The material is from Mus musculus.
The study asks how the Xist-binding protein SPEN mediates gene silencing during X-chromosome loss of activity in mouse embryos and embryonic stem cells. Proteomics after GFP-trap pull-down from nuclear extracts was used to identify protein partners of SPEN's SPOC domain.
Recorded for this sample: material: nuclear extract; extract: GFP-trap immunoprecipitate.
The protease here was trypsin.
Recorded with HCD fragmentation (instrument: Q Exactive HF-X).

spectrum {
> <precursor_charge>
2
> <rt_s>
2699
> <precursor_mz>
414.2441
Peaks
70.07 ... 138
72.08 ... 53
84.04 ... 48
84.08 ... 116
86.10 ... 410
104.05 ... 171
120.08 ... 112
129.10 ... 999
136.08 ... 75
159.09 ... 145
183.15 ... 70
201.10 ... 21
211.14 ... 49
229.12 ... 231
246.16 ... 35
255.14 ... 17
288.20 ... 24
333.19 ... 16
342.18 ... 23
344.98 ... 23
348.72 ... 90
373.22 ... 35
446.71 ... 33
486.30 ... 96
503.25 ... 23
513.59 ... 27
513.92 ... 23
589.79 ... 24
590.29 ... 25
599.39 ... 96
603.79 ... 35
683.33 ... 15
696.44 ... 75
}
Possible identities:
- MPLLTPR: 0.98
Modified residues: none
Explained intensity: 35%
Bond coverage: 4 of 6
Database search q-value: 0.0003
Organism: Mus musculus
Measured neutral mass: 826.474 Da
Order not fixed by the main ion series: T5-R7
Peaks accounted for:
mz,ion
70.07,P immonium
86.10,L/I immonium
104.05,M immonium
201.10,a2
255.14,y2-NH3
342.18,b3
348.72,y6++
373.22,y3
486.30,y4
599.39,y5
696.44,y6